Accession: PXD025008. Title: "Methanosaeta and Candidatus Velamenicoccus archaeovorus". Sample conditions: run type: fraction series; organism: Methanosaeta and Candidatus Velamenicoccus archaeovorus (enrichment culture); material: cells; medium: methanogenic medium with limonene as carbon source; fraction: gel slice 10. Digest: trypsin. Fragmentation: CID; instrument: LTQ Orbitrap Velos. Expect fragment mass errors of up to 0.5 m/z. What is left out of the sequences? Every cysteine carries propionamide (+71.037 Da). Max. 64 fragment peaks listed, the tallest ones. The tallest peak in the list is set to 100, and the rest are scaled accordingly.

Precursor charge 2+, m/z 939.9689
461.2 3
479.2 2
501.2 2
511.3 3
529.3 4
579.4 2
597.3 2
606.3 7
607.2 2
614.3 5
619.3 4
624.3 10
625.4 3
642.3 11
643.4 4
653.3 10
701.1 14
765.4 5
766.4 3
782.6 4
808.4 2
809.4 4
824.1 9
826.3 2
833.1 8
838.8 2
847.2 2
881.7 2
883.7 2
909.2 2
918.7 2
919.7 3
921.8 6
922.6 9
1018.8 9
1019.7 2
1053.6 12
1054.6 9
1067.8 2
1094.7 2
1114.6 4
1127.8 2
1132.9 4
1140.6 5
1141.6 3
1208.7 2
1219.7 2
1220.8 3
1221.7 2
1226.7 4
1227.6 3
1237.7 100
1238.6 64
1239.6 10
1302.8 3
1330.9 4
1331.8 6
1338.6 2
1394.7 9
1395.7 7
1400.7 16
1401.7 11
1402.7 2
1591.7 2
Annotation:
461.2  b4-H2O
479.2  b4
614.3  a5
619.3  y11++
624.3  b5-H2O
625.4  b5-H2O isotope
642.3  b5
643.4  b5 isotope
653.3  y5
701.1  y12++
782.6  y13++
808.4  b7-H2O
809.4  y7
824.1  y14-H2O++
826.3  b7
833.1  y14++
883.7  y15++
1053.6  y9
1054.6  y9 isotope
1140.6  y10
1141.6  y10 isotope
1208.7  b11-H2O
1219.7  y11-H2O
1226.7  b11
1227.6  b11 isotope
1237.7  y11
1238.6  y11 isotope
1400.7  y12
1401.7  y12 isotope
1591.7  b14
Candidate sequences:
  ITTYYPSPFGVYSDLR | very strong, 99%
PTMs: none
Elemental formula: C89H127N19O26
Mass error: +1.7 ppm
Share of listed intensity explained: 72%
Bond coverage: 10 of 15
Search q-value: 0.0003
Measured neutral mass: 1877.923 Da
Order not fixed by the main ion series: P8-F9, G10-V11, Y12-D14, L15-R16